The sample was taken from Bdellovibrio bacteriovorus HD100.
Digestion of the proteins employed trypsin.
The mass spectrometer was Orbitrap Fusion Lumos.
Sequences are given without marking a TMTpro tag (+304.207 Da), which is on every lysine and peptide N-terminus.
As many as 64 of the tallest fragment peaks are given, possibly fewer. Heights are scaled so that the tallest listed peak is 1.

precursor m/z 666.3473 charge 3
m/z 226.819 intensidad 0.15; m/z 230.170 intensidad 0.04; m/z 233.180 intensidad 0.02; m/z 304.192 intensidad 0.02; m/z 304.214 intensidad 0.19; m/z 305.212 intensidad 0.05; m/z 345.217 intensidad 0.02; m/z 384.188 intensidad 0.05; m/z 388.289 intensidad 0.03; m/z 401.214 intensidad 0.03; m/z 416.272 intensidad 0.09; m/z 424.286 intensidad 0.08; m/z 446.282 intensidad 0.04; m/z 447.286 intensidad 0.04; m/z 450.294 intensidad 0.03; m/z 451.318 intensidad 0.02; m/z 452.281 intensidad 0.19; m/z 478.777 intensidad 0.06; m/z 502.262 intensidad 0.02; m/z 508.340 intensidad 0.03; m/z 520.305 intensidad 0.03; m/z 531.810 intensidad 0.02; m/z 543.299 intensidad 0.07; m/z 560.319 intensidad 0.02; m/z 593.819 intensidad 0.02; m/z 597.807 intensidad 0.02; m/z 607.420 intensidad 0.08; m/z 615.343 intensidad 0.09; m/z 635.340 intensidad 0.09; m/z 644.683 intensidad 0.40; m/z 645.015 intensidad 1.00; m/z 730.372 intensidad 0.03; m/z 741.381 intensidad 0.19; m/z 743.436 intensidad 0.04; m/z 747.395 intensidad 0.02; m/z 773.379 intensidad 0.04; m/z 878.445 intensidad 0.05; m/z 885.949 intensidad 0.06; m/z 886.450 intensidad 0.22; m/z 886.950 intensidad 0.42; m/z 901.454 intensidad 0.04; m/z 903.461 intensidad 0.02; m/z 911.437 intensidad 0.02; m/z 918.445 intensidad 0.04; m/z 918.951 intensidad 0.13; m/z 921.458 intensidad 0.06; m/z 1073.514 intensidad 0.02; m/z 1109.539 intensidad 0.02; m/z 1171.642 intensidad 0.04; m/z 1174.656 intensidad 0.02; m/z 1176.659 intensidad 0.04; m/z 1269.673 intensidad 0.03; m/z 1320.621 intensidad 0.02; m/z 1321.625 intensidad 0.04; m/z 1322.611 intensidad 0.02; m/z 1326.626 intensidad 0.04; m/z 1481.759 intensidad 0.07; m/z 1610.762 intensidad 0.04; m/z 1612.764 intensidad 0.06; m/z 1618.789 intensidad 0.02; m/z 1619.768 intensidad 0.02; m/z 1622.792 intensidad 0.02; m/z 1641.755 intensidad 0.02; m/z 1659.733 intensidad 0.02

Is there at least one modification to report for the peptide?
Modified: yes (oxidation on M4).

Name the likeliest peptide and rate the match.
FPDM[+15.9949]TEAYDKR
Conf.: highly likely, 95%

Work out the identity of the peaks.
parent-CH4SO(3+) 645.015
y2(2+) 304.214
y10-CH4SO(2+) 741.381
b1 452.281
y2 607.420
a1 424.286
y6(2+) 543.299
y10-CH4SO 1481.759
y5(2+) 478.777
whole tag 305.212
y10(2+) 773.379
y8-CH4SO 1269.673
y7(2+) 593.819
b4-CH4SO 747.395

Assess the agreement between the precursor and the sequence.
The calculated value is m/z 666.3480, and the resulting error is -1.0 ppm.

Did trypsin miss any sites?
1 missed: after K10.